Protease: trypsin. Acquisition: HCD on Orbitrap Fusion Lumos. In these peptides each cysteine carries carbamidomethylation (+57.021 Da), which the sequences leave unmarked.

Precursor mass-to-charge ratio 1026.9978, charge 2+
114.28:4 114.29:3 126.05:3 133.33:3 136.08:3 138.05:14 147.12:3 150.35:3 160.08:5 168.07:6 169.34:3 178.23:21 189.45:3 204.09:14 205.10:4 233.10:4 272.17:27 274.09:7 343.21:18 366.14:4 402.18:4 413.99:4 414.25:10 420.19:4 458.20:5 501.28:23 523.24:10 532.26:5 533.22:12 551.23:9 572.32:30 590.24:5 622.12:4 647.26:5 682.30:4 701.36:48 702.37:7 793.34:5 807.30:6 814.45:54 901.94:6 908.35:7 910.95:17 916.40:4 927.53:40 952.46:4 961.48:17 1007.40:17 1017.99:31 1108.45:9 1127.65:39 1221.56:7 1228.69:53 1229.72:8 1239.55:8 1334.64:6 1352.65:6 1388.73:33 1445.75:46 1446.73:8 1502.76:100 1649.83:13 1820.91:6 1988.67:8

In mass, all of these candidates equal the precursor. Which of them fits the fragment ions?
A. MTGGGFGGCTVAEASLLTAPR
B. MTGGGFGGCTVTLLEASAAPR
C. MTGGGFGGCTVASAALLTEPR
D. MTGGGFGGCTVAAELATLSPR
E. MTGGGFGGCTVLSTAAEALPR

Which one? B, MTGGGFGGCTVTLLEASAAPR. Ion types: b and y; matched: 13 for A, 21 for B, 12 for C, 12 for D and 12 for E.

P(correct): 99%
Fragment matches:
- y2, 272.17
- y3, 343.21
- y4, 414.25
- y5, 501.28
- y6, 572.32
- y7, 701.36
- y8, 814.45
- y9, 927.53
- y11, 1127.65
- y12, 1228.69
- y13, 1388.73
- y14, 1445.75
- y15, 1502.76
- y16, 1649.83
- y19, 1820.91
- y19++, 910.95
- y20++, 961.48
- b2, 233.10
- b6, 551.23
- b13, 1239.55
- b14, 1352.65
- y19-H2O++, 901.94
- b6-H2O, 533.22
- b7-H2O, 590.24
- b8-H2O, 647.26
- b9-H2O, 807.30
- b10-H2O, 908.35
- b11-H2O, 1007.40
- b12-H2O, 1108.45
- b13-H2O, 1221.56
- b14-H2O, 1334.64
- a2, 205.10
- a6, 523.24
- prec-H2O++, 1017.99